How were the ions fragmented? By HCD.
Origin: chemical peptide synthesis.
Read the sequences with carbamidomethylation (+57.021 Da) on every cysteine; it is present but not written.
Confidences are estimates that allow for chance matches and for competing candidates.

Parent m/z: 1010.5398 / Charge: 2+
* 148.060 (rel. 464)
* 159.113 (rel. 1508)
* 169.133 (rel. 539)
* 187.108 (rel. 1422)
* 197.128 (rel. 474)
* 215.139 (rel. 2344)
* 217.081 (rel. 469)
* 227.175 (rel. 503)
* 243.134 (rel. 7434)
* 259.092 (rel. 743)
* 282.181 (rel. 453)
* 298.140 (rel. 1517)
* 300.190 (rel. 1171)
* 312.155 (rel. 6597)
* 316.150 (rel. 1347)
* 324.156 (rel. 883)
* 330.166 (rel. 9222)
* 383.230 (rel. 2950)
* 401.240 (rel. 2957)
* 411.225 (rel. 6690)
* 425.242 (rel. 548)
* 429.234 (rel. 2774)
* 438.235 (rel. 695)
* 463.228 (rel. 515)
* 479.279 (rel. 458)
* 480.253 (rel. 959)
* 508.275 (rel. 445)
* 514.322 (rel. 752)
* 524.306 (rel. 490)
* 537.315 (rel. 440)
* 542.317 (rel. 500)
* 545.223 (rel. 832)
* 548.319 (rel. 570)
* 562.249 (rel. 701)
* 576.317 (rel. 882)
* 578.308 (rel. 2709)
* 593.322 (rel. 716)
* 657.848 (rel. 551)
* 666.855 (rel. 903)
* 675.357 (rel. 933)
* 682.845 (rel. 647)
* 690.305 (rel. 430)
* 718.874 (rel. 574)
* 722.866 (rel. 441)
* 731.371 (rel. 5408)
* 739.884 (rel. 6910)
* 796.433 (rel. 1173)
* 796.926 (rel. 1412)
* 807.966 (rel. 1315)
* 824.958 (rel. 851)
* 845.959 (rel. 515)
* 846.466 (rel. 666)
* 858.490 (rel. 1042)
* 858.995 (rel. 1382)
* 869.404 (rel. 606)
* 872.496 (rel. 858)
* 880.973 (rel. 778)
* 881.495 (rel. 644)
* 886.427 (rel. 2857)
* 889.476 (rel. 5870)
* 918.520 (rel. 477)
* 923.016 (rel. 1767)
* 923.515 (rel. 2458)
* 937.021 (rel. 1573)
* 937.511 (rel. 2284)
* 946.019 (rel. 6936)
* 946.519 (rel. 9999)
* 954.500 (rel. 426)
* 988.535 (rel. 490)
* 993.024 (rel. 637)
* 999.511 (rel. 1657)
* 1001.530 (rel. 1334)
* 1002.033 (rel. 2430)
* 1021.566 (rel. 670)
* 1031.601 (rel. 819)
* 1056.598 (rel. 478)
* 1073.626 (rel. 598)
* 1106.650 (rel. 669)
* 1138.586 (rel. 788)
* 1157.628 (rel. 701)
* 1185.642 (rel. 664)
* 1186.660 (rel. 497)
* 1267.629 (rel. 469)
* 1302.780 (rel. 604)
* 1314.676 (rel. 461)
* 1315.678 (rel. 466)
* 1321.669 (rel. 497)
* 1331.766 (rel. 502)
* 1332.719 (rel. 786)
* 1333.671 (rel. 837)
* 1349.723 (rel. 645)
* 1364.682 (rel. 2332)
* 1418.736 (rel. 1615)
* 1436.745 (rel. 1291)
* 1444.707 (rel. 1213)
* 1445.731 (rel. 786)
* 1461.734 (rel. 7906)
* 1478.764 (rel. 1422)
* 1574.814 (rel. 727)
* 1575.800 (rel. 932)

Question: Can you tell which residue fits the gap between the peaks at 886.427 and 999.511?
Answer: A gap of 113.084 fits leucine or isoleucine (L/I), residue mass 113.084.

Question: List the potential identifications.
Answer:
  LESVLPPERLPVQREEE (firm, 99%)

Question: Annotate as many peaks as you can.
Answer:
mz,ion
148.060,y(1)
159.113,int(SV-28)
169.133,int(PV-28)
187.108,int(SV)
197.128,int(PV)
215.139,a(2)
217.081,int(ES)
243.134,b(2)
259.092,y(2)-18
282.181,int(SVL-18)
298.140,int(ESV-18)
300.190,int(SVL)
312.155,b(3)-18
316.150,int(ESV)
324.156,int(PPE)
330.166,b(3)
401.240,a(4)
411.225,b(4)-18
429.234,b(4)
514.322,a(5)
524.306,b(5)-18
542.317,b(5)
545.223,y(4)-17
562.249,y(4)
578.308,y(9)^2
682.845,y(11)-17^2
690.305,y(5)
731.371,y(12)-17^2
739.884,y(12)^2
796.433,y(13)^2
807.966,b(14)^2
845.959,y(14)^2
846.466,y(14)^2 iso1
869.404,y(7)-17
872.496,b(15)^2
886.427,y(7)
889.476,y(15)^2
937.021,b(16)^2
999.511,y(8)
1001.530,precursor-18^2
1002.033,precursor-17^2
1021.566,b(9)
1138.586,y(9)-17
1267.629,y(10)-17
1364.682,y(11)-17
1461.734,y(12)-17
1478.764,y(12)
1574.814,y(13)-17

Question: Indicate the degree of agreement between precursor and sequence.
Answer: Calculated m/z: 1010.5391; error: +0.7 ppm.